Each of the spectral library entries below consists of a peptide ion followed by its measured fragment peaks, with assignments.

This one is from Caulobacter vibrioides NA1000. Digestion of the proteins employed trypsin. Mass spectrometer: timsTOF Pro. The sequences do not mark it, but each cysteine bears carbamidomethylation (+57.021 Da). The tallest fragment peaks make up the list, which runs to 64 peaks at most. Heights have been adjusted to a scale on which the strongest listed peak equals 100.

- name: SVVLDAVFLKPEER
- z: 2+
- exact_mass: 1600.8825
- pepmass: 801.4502
# peak_mz	Abund	label
286.17	7	b3
300.16	2	internal LDA
304.16	4	y2
328.19	3	internal VLD
371.23	1
385.21	1
399.22	4	internal VLDA
399.26	4	b4
428.25	1
454.23	2
468.24	2
472.24	5
496.27	3	b5-H2O
509.29	3	y8++
513.23	2	y4-NH3
514.29	7	b5
530.26	18	y4
539.32	1
546.29	2
557.33	2	a6
567.31	8	b6-H2O
571.31	2
585.32	9	b6
639.37	1
641.34	1
645.35	1
656.40	3	a7
658.35	16	y5
658.87	7	y11++
666.38	3	b7-H2O
684.39	4	b7
708.40	6	y12++
732.39	1
771.43	12	y6
813.45	3	b8-H2O
831.46	4	b8
918.50	19	y7
918.53	1
919.46	1
944.54	2	b9
1017.57	11	y8
1031.41	1
1088.61	6
1088.61	7	y9
1203.64	20	y10
1316.71	2	y11
1415.79	12	y12
1514.87	1	y13
1583.87	1
1601.89	100	precursor
//
How sure: 0.99

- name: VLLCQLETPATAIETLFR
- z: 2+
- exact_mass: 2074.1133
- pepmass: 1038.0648
# peak_mz	Abund	label
213.16	3	b2
274.12	2	internal LC
289.09	4
289.10	4	internal CQ
322.18	4	y2
326.24	4	b3
387.21	2	internal LLC
402.18	8	internal LCQ
435.27	6	y3
486.28	7	b4
501.25	3
515.27	3	internal LLCQ
523.33	2
531.22	4	internal CQLE
536.32	6	y4
569.31	2
586.34	3	a5
597.31	2	b5-NH3
604.28	2
614.26	2
614.33	16	b5
616.32	2
628.35	4
632.27	4
640.32	2
644.30	3
646.31	2
665.36	9	y5
682.39	3
699.42	4	a6
710.39	4	b6-NH3
727.42	20	b6
743.38	5
745.35	4
745.43	3
757.39	3
778.44	7	y6
794.42	2
828.47	3	a7
840.43	2
844.43	4
849.48	12	y7
856.45	20	b7
922.47	2
929.51	2	a8
939.49	8	b8-H2O
950.52	4	y8
957.50	17	b8
1118.62	35	y10
1125.60	2	b10
1219.67	6	y11
1220.67	8	y11 M+1
1330.70	2	y12-H2O
1348.70	13	y12
1460.67	2
1461.81	5	y13
1590.84	2
1731.85	4	y15-H2O
1749.88	16	y15
1862.96	10	y16
2039.11	2
2041.12	2
2057.11	24
2075.11	100	precursor
//
How sure: 0.99